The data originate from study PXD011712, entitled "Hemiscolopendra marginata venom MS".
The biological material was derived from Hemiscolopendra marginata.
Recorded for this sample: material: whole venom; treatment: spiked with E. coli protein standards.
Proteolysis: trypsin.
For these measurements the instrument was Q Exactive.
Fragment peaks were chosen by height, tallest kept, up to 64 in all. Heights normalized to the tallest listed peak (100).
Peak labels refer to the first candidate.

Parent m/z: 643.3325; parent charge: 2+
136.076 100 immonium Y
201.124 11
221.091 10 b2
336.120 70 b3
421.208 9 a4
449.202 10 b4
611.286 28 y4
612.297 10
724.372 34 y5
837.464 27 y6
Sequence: YGDILIWYSR, almost certain, 99%
PTMs: none; Molecular formula: C62H88N14O16; Matched intensity: 93%; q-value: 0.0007; Precursor neutral mass: 1284.650 Da